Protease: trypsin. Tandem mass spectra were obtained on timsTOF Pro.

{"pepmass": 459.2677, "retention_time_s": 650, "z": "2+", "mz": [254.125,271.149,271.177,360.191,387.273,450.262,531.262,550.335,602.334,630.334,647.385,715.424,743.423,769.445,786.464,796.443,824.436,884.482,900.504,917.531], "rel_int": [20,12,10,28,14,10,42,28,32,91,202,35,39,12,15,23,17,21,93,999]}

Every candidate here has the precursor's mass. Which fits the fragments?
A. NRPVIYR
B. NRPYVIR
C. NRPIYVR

The answer is B. Count the b and y ions that match: 4 for A, 7 for B and 4 for C.

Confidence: firm
Ion assignments: {"254.125": "b2-NH3+", "271.149": "b2+", "271.177": "y2-NH3+", "360.191": "int. PYV", "387.273": "y3+", "450.262": "precursor-H2O++", "531.262": "b4+", "550.335": "y4+", "630.334": "b5+", "647.385": "y5+", "715.424": "a6+", "743.423": "b6+", "786.464": "y6-NH3+", "917.531": "precursor+"}